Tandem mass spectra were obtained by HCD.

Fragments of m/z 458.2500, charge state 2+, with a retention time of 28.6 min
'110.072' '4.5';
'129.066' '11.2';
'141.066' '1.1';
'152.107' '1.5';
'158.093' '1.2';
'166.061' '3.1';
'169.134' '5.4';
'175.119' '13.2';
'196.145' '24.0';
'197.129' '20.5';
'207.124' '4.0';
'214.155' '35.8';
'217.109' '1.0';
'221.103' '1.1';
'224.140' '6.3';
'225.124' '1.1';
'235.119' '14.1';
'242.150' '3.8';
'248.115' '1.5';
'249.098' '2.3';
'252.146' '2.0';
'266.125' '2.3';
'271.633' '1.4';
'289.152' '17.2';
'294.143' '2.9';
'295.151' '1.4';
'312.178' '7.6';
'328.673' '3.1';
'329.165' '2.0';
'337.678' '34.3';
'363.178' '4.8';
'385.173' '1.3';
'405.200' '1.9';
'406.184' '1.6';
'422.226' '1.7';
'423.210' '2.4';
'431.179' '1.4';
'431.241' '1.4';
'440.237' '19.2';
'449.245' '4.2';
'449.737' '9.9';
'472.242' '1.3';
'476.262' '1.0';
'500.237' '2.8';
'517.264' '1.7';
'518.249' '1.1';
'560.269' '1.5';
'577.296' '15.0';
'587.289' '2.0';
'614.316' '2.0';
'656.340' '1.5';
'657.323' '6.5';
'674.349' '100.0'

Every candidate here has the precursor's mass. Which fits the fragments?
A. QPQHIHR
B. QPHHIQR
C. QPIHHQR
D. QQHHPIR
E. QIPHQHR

QIPHQHR (E).

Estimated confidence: almost certain
Assigned peaks: 674.349 y5, 214.155 a2, 337.678 y5++, 440.237 y3, 289.152 y4++, 577.296 y4, 235.119 PH internal, 175.119 y1, 449.737 p-NH3++, 312.178 y2, 657.323 y5-NH3, 224.140 b2-H2O, 363.178 PHQ internal, 110.072 imm H, 449.245 p-H2O++, 207.124 PH-CO internal, 242.150 b2, 500.237 PHQH internal, 423.210 y3-NH3, 266.125 HQ internal, 587.289 b5-NH3, 329.165 y5-NH3++, 422.226 y3-H2O, 560.269 y4-NH3, 295.151 y2-NH3, 158.093 y1-NH3, 225.124 b2-NH3, 476.262 b4